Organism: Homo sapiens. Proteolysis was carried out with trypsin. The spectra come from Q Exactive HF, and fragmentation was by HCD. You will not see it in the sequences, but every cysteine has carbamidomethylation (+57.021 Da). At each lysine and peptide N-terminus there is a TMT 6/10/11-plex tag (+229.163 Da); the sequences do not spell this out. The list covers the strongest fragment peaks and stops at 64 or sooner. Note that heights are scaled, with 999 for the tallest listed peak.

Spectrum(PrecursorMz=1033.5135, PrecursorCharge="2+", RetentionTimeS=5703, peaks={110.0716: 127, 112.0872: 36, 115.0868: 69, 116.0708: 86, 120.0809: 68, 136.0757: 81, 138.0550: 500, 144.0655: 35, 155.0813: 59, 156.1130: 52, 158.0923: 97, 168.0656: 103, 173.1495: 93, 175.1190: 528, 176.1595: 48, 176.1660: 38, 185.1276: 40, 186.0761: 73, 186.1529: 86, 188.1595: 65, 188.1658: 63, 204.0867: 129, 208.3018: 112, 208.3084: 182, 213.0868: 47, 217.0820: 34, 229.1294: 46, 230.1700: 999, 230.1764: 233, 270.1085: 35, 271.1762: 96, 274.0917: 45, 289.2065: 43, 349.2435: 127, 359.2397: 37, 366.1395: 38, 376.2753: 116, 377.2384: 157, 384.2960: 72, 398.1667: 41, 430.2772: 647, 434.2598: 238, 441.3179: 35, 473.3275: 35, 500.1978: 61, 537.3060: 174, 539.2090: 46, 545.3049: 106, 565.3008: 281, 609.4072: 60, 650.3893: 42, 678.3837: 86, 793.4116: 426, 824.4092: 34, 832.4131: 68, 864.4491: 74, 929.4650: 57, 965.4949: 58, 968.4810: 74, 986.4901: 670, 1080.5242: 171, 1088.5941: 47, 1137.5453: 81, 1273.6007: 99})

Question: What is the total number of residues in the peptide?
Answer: It has 18 residues.

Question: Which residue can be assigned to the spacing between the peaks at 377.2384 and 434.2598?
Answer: The gap amounts to 57.0214; the matching residue is glycine (G) at residue mass 57.0215.

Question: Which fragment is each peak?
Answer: {"175.1190": "y1 +R", "359.2397": "y3 +AL", "430.2772": "y4 +A", "545.3049": "y5 +D", "832.4131": "y8 +GTE", "929.4650": "y9 +P", "986.4901": "y10 +G", "1273.6007": "y13 +ATD", "377.2384": "b1 +F", "434.2598": "b2 +G", "565.3008": "b3 +M", "678.3837": "b4 +L", "793.4116": "b5 +D", "864.4491": "b6 +A", "965.4949": "b7 +T", "1080.5242": "b8 +D", "1137.5453": "b9 +G", "158.0923": "y1-NH3", "271.1762": "y2-NH3", "968.4810": "y10-H2O", "349.2435": "a1", "537.3060": "a3", "650.3893": "a4", "155.0813": "int. GP", "185.1276": "int. AL", "217.0820": "int. TD", "270.1085": "int. DGP", "500.1978": "int. PGTED", "112.0872": "Imm-R-NH3", "120.0809": "Imm-F", "230.1700": "cleaved tag"}

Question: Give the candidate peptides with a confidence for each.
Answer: FGMLDATDGPGTEDAALR [90%]

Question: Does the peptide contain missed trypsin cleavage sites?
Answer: Count: 0.